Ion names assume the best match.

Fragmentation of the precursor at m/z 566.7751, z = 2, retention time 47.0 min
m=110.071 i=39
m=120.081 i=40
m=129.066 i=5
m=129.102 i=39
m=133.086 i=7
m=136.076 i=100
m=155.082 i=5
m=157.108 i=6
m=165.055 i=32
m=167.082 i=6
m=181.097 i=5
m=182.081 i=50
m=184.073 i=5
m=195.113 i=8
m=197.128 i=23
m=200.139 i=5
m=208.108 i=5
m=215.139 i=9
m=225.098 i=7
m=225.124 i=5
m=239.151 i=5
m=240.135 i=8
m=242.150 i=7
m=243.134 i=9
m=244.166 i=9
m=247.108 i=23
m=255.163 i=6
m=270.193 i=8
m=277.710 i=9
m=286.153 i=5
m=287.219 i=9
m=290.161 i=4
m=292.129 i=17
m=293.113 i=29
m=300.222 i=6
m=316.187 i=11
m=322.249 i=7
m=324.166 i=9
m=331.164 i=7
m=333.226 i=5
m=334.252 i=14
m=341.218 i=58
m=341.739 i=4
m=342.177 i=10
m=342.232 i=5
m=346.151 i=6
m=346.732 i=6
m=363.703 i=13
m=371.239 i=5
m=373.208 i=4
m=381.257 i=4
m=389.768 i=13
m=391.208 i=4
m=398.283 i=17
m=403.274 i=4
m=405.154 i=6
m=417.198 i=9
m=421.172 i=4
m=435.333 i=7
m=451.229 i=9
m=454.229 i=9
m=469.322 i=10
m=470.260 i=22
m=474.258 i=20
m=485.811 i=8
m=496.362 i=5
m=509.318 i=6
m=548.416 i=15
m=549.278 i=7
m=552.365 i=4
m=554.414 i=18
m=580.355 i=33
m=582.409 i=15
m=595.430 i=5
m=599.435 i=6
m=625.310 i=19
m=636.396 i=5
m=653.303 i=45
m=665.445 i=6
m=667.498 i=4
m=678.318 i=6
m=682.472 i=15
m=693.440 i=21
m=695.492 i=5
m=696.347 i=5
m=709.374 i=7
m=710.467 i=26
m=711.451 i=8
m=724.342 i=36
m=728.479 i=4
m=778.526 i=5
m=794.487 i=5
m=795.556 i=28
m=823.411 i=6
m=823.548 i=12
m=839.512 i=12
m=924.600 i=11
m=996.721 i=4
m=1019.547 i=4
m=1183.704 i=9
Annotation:
136.076  imm Y
182.081  y1
653.303  b5
110.071  imm H
724.342  b6
293.113  y2-NH3
197.128  a2
625.310  a5
292.129  y2-H2O
823.411  b7
696.347  a6
225.124  b2
Candidates:
- (pyro)-QLYQHAVQY [98%]
Elemental formula: C53H73N13O15; Calculated monoisotopic mass: 1131.5349 Da; Mass error: +0.7 ppm; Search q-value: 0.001; Source protein: Vacuolar protein sorting-associated protein 4B (VPS4B, O75351); Position in protein: 32-40; Order taken from the database: Q1-L2, Y3-H5
Probably mixed in: RIKAIQLEY/2 at m/z 567.34, with b2 270.193, b4 469.322, b5 582.409, b6 710.467, b7 823.548

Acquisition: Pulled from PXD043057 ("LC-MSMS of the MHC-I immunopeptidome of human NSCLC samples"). Material from Homo sapiens was analysed. Conditions of this sample: material: lung tumor tissue; clinical group: non-small cell lung carcinoma; extract: MHC class I immunoprecipitation (W6/32), eluted peptides. There was no protease digestion in this experiment. Recorded on orbitrap.